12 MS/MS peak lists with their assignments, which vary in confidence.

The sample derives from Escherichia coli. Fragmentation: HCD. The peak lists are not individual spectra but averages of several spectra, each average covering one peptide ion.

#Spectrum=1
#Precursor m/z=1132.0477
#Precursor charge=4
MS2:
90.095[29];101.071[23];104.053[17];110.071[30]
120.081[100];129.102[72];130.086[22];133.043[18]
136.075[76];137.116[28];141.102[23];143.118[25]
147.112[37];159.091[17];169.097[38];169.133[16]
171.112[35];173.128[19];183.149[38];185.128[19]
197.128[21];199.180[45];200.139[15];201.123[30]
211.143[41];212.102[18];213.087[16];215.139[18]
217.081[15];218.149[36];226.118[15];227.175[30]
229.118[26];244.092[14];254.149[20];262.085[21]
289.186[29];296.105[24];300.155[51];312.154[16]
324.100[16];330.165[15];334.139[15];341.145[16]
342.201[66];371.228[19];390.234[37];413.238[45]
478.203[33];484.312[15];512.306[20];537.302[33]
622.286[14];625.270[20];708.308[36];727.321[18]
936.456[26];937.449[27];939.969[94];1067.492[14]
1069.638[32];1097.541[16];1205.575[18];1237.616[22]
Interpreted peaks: immonium M at 104.053; immonium H at 110.071; immonium F at 120.081; y1-H2O at 129.102; y1-NH3 at 130.086; immonium C(cam) at 133.043; immonium Y at 136.075; int(PA-CO) at 141.102; int(AV-CO) at 143.118; y1 at 147.112; int(PA) at 169.097; int(VP-CO) at 169.133; int(AV) at 171.112; int(PL-CO) at 183.149; int(VP) at 197.128; a2 at 199.180; y2-H2O at 200.139; y2-NH3 at 201.123; int(PL) at 211.143; int(PN) at 212.102; int(DP) at 213.087; int(LT) at 215.139; int(TD) at 217.081; y2 at 218.149; int(PAG) at 226.118; b2 at 227.175; int(LD) at 229.118; int(NE) at 244.092; int(TC[Carbamidomethyl]) at 262.085; y3 at 289.186; int(C[Carbamidomethyl]Y-CO) at 296.105; int(LDA) at 300.155; int(LTD-H2O) at 312.154; int(C[Carbamidomethyl]Y) at 324.100; int(LTD) at 330.165; int(PNE) at 341.145; b3 at 342.201; y4 at 390.234; b4 at 413.238; int(PAGHD) at 478.203; a5 at 484.312; b5 at 512.306; y5 at 537.302; int(PAGHDF) at 625.270; y17 2+ at 939.969; y20 2+ at 1097.541; y22 2+ at 1205.575; b12 at 1237.616
Putative IDs:
1. ILDAVPAGHDFTPLMTC[Carbamidomethyl]YLTDSLDPNELERGFNEGVFTAAK 90%
Matched intensity: 81%
Cleavages seen: 13 of 40
From protein: Dihydroorotase (pyrC, P05020)
Protein's organism: Escherichia coli

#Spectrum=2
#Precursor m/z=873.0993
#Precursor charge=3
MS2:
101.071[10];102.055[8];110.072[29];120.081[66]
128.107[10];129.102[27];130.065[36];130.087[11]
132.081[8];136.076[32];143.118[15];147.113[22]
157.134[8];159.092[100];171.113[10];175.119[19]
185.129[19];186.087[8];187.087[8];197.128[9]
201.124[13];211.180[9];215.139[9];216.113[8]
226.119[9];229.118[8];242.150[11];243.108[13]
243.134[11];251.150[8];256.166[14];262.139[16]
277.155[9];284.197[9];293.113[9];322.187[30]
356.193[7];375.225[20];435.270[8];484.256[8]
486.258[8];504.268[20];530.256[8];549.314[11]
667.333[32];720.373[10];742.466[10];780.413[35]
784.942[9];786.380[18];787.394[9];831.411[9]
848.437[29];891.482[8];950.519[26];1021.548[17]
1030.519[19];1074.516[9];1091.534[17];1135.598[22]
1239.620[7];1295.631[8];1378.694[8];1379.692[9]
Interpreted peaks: immonium Q at 101.071; immonium E at 102.055; immonium H at 110.072; immonium F at 120.081; y1-H2O at 129.102; y1-NH3 at 130.087; immonium Y at 136.076; int(GI-CO) at 143.118; y1 at 147.113; a2 at 157.134; immonium W at 159.092; int(GI) at 171.113; b2 at 185.129; int(LD-CO) at 201.124; int(EL-CO) at 215.139; int(LD) at 229.118; int(AGI) at 242.150; int(NQ) at 243.108; int(EL) at 243.134; int(HL) at 251.150; y2 at 262.139; int(LY) at 277.155; int(GIL) at 284.197; int(YE) at 293.113; b3 at 322.187; y3 at 375.225; b4 at 435.270; y4-H2O at 486.258; y4 at 504.268; b5 at 549.314; y5 at 667.333; b7 at 720.373; y6 at 780.413; b8-NH3 at 831.411; b8 at 848.437; y8 at 950.519; y9 at 1021.548; b10-NH3 at 1074.516; b10 at 1091.534; b12 at 1295.631; y12 at 1379.692
Putative IDs:
1. IAHLNGNQWGFGWN[Deamidated]AGILYELDK 99%
Matched intensity: 74%
Cleavages seen: 17 of 22
From protein: Long-chain fatty acid transport protein (fadL, P10384)
Protein's organism: Escherichia coli

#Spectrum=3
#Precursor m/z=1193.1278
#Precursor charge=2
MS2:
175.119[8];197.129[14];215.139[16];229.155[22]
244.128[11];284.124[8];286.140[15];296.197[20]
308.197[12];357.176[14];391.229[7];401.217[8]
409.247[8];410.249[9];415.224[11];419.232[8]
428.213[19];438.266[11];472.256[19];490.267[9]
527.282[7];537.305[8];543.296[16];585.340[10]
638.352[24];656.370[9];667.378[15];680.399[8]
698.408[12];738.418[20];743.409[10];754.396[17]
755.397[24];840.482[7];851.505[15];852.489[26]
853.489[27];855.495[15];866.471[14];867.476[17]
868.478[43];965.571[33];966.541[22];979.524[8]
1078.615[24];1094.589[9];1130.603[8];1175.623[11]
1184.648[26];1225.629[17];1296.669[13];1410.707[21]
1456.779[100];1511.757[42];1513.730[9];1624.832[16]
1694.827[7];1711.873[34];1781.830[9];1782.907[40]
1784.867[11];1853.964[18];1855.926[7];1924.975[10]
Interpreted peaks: b2-H2O at 197.129; b2 at 215.139; b3-H2O at 296.197; int(QDI) at 357.176; int(TVFA) at 419.232; int(QDIA) at 428.213; y3 at 438.266; b6-H2O at 585.340; b7-H2O at 656.370; y5 at 667.378; y6 at 738.418; b8-H2O at 743.409; y7 at 851.505; y9 at 1094.589; y10 at 1225.629; y11 at 1296.669; y12 at 1410.707; y13 at 1511.757; y14 at 1624.832; y15 at 1711.873; y16 at 1782.907; y17 at 1853.964; y18 at 1924.975
Putative IDs:
1. ITVFAAASLTNAMQDIATQYKK 99%
Matched intensity: 37%
Cleavages seen: 15 of 21

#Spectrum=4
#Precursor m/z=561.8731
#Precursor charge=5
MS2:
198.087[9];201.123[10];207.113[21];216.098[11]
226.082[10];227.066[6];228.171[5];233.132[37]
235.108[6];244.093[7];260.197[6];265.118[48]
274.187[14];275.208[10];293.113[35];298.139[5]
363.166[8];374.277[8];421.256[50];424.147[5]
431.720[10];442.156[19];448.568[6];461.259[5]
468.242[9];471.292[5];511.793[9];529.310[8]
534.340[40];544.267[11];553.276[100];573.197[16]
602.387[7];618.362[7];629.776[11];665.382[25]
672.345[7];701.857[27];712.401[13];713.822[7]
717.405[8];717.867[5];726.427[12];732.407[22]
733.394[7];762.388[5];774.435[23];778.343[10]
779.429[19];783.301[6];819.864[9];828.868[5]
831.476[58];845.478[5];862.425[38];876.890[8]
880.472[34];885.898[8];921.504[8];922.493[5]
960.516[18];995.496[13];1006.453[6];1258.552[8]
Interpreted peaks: b2 at 201.123; y2 at 275.208; y3 at 374.277; y8 2+ at 461.259; y5 at 602.387; y7 at 774.435; b20 3+ at 778.343; b15-NH3 2+ at 876.890; y8 at 921.504; y8 13C at 922.493
Putative IDs:
1. ISFQIHTYEHDPAETN[Deamidated]FGDEVVKK 90%
Matched intensity: 9%
Cleavages seen: 7 of 23
From protein: Cys-tRNA(Pro)/Cys-tRNA(Cys) deacylase YbaK (ybaK, P0AAR3)
Protein's organism: Escherichia coli

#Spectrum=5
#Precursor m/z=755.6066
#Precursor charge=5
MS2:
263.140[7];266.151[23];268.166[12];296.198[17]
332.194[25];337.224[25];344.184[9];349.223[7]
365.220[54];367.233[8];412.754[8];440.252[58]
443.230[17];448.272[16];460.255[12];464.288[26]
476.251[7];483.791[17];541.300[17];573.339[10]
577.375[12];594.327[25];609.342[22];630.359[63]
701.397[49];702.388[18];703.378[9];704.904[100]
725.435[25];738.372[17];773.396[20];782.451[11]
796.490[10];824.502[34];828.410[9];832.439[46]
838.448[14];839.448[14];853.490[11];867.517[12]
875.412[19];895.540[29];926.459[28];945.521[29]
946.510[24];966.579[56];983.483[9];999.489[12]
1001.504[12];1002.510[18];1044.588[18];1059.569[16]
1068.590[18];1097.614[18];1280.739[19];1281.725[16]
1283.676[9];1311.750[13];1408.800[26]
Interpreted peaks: int(PPA) at 266.151; int(PAV) at 268.166; y4 at 332.194; int(PPAV) at 365.220; int(PAVV) at 367.233; b7 2+ at 412.754; y5-NH3 at 443.230; b8 2+ at 448.272; y5 at 460.255; int(PPAVV) at 464.288; b9 2+ at 483.791; y6 at 573.339; int(PPAVVL) at 577.375; y7 at 630.359; y8 at 701.397; y8 13C at 702.388; y15 2+ at 704.904; b6 at 725.435; b7 at 824.502; y9 at 832.439; b8 at 895.540; y10 at 945.521; y10 13C at 946.510; b9 at 966.579; b18-NH3 2+ at 983.483; y11 at 1044.588; b10 at 1097.614; b12 at 1283.676; y14 at 1311.750; y15 at 1408.800
Putative IDs:
1. IVRNELVAAMGEENQTLNLAAQPPAVVLMAGLQGAGK 90%
Matched intensity: 63%
Cleavages seen: 16 of 36
From protein: Signal recognition particle protein (ffh, P0AGD7)
Protein's organism: Escherichia coli

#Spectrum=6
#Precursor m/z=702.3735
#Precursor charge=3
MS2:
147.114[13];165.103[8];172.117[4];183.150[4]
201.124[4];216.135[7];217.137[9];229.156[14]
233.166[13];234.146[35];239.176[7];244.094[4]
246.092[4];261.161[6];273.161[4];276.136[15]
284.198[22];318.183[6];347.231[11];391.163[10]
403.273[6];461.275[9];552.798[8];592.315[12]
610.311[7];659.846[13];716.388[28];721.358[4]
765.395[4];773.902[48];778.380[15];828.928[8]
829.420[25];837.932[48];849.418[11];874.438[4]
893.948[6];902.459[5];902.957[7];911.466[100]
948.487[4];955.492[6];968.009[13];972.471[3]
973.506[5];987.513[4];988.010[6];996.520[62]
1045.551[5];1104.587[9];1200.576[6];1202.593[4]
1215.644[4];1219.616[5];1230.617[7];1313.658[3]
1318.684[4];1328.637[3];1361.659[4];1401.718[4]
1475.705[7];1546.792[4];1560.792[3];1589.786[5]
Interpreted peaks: y1 at 147.114; int(LS) at 201.124; y2-H2O at 216.135; int(IF-CO) at 233.166; y2 at 234.146; int(QD) at 244.094; int(MN) at 246.092; int(IF) at 261.161; int(FQ) at 276.136; b3 at 284.198; int(GIF) at 318.183; y3 at 347.231; int(FQD) at 391.163; y4 at 461.275; y10 2+ at 552.798; y5 at 592.315; y11 2+ at 610.311; y12 2+ at 659.846; y13 2+ at 716.388; y6 at 721.358; y14-NH3 2+ at 765.395; y14 2+ at 773.902; y7 at 778.380; y15-H2O 2+ at 828.928; y15-NH3 2+ at 829.420; y15 2+ at 837.932; y8 at 849.418; y16-H2O 2+ at 902.459; y16-NH3 2+ at 902.957; y16 2+ at 911.466; y9 at 948.487; y17 2+ at 968.009; y18-H2O 2+ at 987.513; y18-NH3 2+ at 988.010; y18 2+ at 996.520; y10 at 1104.587; y11-NH3 at 1202.593; y11 at 1219.616; y12 at 1318.684; y14 at 1546.792
Putative IDs:
1. IGIFQDLVDRVAGEMNLSK 99%
Matched intensity: 83%
Cleavages seen: 18 of 18
From protein: RNA chaperone ProQ (proQ, P45577)
Protein's organism: Escherichia coli

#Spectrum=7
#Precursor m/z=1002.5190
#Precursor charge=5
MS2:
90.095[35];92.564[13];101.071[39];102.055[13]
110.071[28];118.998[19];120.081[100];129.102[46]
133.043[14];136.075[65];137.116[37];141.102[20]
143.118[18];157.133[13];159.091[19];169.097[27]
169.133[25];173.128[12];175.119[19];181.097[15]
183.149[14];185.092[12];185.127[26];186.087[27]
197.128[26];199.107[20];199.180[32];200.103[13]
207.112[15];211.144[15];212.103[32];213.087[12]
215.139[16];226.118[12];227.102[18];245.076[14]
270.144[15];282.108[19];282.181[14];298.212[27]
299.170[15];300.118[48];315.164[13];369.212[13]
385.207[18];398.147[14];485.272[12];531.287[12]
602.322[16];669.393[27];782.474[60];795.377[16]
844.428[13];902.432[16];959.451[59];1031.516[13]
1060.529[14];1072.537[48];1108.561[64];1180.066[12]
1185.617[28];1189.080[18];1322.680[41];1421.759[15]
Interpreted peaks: immonium Q at 101.071; immonium E at 102.055; immonium H at 110.071; immonium F at 120.081; immonium C(cam) at 133.043; y1 at 175.119; a2 at 199.180; int(AGP) at 226.118; int(PSD-H2O) at 282.108; b3 at 298.212; int(GQI) at 299.170; int(PSD) at 300.118; int(SNI) at 315.164; y5 at 531.287; y6 at 602.322; b7 at 669.393; b8 at 782.474; y10 at 902.432; y11 at 959.451; y20 2+ at 1031.516; y12 at 1072.537; y22 2+ at 1108.561; y23-NH3 2+ at 1180.066; y13 at 1185.617; y14 at 1322.680; y15 at 1421.759
Putative IDs:
1. IIAVASNIPSDIVPNCTVVDLSGQILC[Carbamidomethyl]PGFIDQHVHLIGGGGEAGPTTR 90%
Matched intensity: 51%
Cleavages seen: 14 of 48
From protein: Isoaspartyl dipeptidase (iadA, P39377)
Protein's organism: Escherichia coli

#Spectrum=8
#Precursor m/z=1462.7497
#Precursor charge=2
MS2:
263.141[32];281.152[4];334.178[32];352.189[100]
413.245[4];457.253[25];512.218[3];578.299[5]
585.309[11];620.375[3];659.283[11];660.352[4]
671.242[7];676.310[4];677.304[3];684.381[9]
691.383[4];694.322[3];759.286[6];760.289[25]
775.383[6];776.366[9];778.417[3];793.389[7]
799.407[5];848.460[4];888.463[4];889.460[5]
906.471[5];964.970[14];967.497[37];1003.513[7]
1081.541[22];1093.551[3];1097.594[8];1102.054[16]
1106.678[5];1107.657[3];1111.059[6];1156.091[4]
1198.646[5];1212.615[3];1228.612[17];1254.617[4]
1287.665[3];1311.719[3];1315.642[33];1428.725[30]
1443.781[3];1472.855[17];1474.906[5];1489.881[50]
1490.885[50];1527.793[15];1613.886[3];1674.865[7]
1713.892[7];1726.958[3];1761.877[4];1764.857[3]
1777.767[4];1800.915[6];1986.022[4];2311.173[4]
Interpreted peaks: b4 at 413.245; y8 at 848.460; y12-NH3 at 1287.665
Putative IDs:
1. IIDALSPQGEVSPQANN[Deamidated]DLLSAGMELLK 25%
2. IIDALSPQ[Deamidated]GEVSPQANNDLLSAGMELLK 20%
3. IIDALSPQGEVSPQAN[Deamidated]NDLLSAGMELLK 15%
4. LVVMFGNNPAETRMSGGGITYLLEKAR 15%

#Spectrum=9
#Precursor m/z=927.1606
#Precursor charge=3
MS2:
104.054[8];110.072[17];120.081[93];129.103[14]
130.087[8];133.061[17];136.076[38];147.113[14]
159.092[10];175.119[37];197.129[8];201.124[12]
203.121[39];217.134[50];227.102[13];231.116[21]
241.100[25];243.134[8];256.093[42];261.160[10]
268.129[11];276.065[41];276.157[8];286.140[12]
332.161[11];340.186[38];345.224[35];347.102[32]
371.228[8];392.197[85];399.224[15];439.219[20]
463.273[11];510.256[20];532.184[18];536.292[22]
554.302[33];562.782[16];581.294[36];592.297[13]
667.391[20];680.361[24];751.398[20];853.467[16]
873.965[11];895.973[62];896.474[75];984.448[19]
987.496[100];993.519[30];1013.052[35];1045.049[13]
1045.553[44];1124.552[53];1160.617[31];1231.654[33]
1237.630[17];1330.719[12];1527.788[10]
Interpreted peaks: immonium M at 104.054; immonium H at 110.072; immonium F at 120.081; immonium Y at 136.076; y1 at 175.119; b2 at 201.124; int(PST-H2O) at 268.129; int(PST) at 286.140; int(SPF) at 332.161; y3 at 345.224; int(PFF) at 392.197; int(PSTI) at 399.224; b5 at 592.297; y7 at 853.467; y18-H2O 2+ at 987.496; y19-CH4SO 2+ at 1013.052; y19 2+ at 1045.049; y10 at 1160.617; y11 at 1231.654; b23-H2O 2+ at 1237.630; y12 at 1330.719
Putative IDs:
1. ISPFFVPSTIVNM[Oxidation]VAGHLTIMYGLR 90%
Matched intensity: 40%
Cleavages seen: 9 of 24
From protein: 3-oxoacyl-[acyl-carrier-protein] synthase 2 (fabF, P0AAI5)
Protein's organism: Escherichia coli

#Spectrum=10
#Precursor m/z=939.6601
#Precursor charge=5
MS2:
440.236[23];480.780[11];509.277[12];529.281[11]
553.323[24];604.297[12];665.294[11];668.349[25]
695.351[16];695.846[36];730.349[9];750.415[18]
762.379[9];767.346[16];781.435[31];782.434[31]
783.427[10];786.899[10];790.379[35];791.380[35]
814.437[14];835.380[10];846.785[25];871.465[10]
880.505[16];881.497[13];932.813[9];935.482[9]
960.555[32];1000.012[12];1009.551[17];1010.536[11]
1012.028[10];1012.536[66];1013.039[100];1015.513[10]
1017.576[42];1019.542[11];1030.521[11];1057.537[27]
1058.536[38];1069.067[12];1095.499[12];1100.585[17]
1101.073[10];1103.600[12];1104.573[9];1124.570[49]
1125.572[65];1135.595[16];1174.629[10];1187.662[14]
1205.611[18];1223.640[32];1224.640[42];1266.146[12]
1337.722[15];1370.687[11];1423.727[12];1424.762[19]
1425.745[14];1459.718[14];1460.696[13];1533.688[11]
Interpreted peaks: b12 2+ at 665.294; b7-NH3 at 695.351; y14 2+ at 814.437; b15 2+ at 835.380; y16 2+ at 935.482; y17 2+ at 1000.012; y20 2+ at 1135.595; y24 2+ at 1370.687; y12-NH3 at 1424.762; y12-NH3 13C at 1425.745
Putative IDs:
1. IIENAGNRC[Carbamidomethyl]DGEIINIGN[Deamidated]PEN[Deamidated]EASIEELGEMLLASFEKHPLR 25%
2. IIENAGNRC[Carbamidomethyl]DGEIIN[Deamidated]IGNPEN[Deamidated]EASIEELGEMLLASFEKHPLR 15%
3. IIENAGNRC[Carbamidomethyl]DGEIIN[Deamidated]IGN[Deamidated]PENEASIEELGEMLLASFEKHPLR 5%
The site of the modification is ambiguous.

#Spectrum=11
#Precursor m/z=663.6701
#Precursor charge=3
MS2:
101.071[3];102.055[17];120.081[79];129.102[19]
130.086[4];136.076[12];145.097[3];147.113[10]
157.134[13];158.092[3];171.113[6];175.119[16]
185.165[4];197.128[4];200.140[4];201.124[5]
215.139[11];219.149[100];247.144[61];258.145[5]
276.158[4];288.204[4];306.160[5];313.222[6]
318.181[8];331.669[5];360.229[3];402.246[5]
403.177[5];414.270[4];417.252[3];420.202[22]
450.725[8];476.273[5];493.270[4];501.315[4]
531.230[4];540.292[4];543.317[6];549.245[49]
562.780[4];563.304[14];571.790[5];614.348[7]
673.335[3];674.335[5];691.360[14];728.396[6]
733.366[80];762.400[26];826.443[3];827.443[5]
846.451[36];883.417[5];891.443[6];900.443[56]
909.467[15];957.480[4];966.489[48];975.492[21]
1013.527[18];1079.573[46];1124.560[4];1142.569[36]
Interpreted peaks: immonium E at 102.055; y1-NH3 at 158.092; y1 at 175.119; b2 at 200.140; y2 at 306.160; b3 at 313.222; y5 2+ at 331.669; y3-NH3 at 403.177; b4 at 414.270; y3 at 420.202; y4-H2O at 531.230; b5 at 543.317; y4 at 549.245; b6 at 614.348; y6 at 733.366; y7 at 846.451; b9-H2O at 883.417; y8-H2O at 957.480; y8 at 975.492
Putative IDs:
1. KALTEAN[Deamidated]GDIELAIENMR 99%
Matched intensity: 30%
Cleavages seen: 13 of 17
From protein: Elongation factor Ts (tsf, P0A6P1)
Protein's organism: Escherichia coli

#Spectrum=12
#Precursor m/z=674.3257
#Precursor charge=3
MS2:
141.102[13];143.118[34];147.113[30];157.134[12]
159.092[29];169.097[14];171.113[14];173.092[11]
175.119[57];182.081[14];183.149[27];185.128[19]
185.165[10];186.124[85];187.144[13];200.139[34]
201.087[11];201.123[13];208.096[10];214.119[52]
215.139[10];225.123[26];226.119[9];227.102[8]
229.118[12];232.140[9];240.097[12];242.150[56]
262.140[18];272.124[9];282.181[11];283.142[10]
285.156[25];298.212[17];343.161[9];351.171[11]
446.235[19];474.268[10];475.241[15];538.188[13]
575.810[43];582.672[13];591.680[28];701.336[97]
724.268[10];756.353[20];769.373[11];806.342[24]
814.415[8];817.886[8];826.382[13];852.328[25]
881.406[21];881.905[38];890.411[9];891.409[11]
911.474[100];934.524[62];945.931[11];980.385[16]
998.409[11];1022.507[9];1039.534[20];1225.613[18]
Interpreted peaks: immonium W at 159.092; y1 at 175.119; b2-NH3 at 225.123; b2 at 242.150; y5 2+ at 351.171; y3 at 475.241; y5 at 701.336; y6 at 814.415; y13 2+ at 826.382; y14-H2O 2+ at 881.406; y14-NH3 2+ at 881.905; y14 2+ at 890.411; y7 at 911.474; y15-NH3 2+ at 945.931; y8-NH3 at 1022.507; y8 at 1039.534; y9 at 1225.613
Putative IDs:
1. IQQN[Deamidated]SSHWQPLPEYHR 99%
Matched intensity: 38%
Cleavages seen: 9 of 15
From protein: Glyoxylate/hydroxypyruvate reductase A (ghrA, P75913)
Protein's organism: Escherichia coli